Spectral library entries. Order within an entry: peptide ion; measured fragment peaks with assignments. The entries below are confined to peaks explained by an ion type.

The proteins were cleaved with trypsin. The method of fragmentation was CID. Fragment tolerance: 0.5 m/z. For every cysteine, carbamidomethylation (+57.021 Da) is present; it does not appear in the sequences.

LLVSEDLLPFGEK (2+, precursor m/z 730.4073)
227.04|7 b2+;
326.11|6 b3+;
333.08|4 y3+;
413.03|3 b4+;
480.05|3 y4+;
542.17|5 b5+;
577.12|100 y5+;
578.11|36 y5+ 13C;
617.11|12 y11++;
657.09|8 b6+;
658.06|4 b6+ 13C;
690.11|28 y6+;
691.12|15 y6+ 13C;
720.99|11 precursor-H2O++;
752.19|6 b7-H2O+;
753.07|4 b7-H2O+ 13C;
770.19|15 b7+;
771.16|9 b7+ 13C;
803.16|8 y7+;
804.13|3 y7+ 13C;
865.17|16 b8-H2O+;
866.17|9 b8-H2O+ 13C;
883.16|35 b8+;
884.20|21 b8+ 13C;
918.22|15 y8+;
1134.20|23 y10+;
1135.21|19 y10+ 13C;
1233.27|15 y11+;
1234.22|12 y11+ 13C
Confidence in the match: very strong

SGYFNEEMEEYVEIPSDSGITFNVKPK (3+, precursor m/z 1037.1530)
695.42|100 y13++;
751.93|27 y14++;
816.59|26 y15++;
865.83|18 y16++;
935.16|14 y24+++;
947.35|15 y17++;
1008.51|9 y26+++;
1011.92|16 y18++;
1076.50|22 y19++;
1142.36|48 y20++;
1206.84|57 y21++;
1271.36|39 y22++;
1328.47|59 y23++;
1401.87|39 y24++
Confidence in the match: very strong

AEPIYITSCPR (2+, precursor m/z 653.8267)
272.02|6 y2+;
431.99|12 y3+;
433.08|2 y3+ 13C;
553.82|100 y9++;
619.99|12 y5+;
621.09|4 y5+ 13C;
644.46|15 precursor-H2O++;
687.20|8 b6+;
688.18|2 b6+ 13C;
733.23|10 y6+;
734.15|4 y6+ 13C;
788.17|3 b7+;
875.19|7 b8+;
876.18|4 b8+ 13C;
896.11|6 y7+;
897.06|4 y7+ 13C;
1035.17|5 b9+;
1106.25|5 y9+
Confidence in the match: very strong